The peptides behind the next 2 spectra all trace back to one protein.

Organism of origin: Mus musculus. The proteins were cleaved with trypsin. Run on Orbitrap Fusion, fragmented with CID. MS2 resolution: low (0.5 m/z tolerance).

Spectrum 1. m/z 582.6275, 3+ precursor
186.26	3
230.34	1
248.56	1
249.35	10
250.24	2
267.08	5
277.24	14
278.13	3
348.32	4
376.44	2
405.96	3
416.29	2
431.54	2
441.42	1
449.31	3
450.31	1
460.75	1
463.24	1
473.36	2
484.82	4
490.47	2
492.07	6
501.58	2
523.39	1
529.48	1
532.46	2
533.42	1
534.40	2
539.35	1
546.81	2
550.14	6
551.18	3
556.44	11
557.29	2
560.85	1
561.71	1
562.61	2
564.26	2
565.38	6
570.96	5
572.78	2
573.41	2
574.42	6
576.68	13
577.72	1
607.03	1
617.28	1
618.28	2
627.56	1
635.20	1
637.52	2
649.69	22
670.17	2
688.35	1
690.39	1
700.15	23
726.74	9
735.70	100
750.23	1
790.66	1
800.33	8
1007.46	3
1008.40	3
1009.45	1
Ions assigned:
| m/z | ion |
|---|---|
| 735.70 | y10++ |
| 700.15 | y9++ |
| 649.69 | y8++ |
| 277.24 | b2 |
| 576.68 | parent-H2O+++ |
| 556.44 | y7++ |
| 249.35 | a2 |
| 726.74 | y10-H2O++ |
| 800.33 | y11++ |
| 492.07 | y6++ |
| 267.08 | y2++ |
| 348.32 | b3 |
| 405.96 | y4++ |
| 449.31 | b4 |
Suggested sequence: FEATWETAYDK(tmt)R 99%

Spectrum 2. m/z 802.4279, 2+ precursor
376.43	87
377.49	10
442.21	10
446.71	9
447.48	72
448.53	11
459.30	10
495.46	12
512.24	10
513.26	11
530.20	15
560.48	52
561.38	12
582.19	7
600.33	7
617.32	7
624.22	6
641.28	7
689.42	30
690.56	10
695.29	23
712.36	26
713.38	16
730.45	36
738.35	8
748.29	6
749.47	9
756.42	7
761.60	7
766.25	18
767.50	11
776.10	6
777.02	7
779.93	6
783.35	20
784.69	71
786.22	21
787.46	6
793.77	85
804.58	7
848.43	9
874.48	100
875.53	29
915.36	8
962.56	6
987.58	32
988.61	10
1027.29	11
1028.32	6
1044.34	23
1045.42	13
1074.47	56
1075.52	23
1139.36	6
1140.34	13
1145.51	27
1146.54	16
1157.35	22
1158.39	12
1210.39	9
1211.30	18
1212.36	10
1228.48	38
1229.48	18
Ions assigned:
| m/z | ion |
|---|---|
| 874.48 | y6 |
| 376.43 | y1 |
| 793.77 | parent-H2O++ |
| 447.48 | y2 |
| 1074.47 | y8 |
| 560.48 | y3 |
| 1228.48 | b13 |
| 730.45 | b8 or y12++ |
| 987.58 | y7 |
| 689.42 | y4 |
| 875.53 | y6 13C |
| 1145.51 | y9 |
| 712.36 | b8-H2O |
| 1075.52 | y8 13C |
| 1044.34 | b11 |
| 1157.35 | b12 |
| 783.35 | b9-H2O |
| 1229.48 | b13 13C |
| 1146.54 | y9 13C |
| 530.20 | b6 |
| 1045.42 | b11 13C |
| 1158.39 | b12 13C |
| 561.38 | y3 13C |
| 513.26 | b6-NH3 |
| 448.53 | y2 13C |
| 690.56 | y4 13C |
| 459.30 | b5 |
| 442.21 | b5-NH3 |
| 377.49 | y1 13C |
| 988.61 | y7 13C |
| 512.24 | b6-H2O |
| 915.36 | b10 |
| 617.32 | b7 |
| 1139.36 | b12-H2O |
Suggested sequence: SGENAASLANELAK(tmt) 99%

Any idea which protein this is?
Adhesion G protein-coupled receptor L2 (Adgrl2, Q8JZZ7).

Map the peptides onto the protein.
FEATWETAYDKR (302-313), SGENAASLANELAK (539-552).

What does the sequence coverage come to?
26 out of 1487 residues (2%).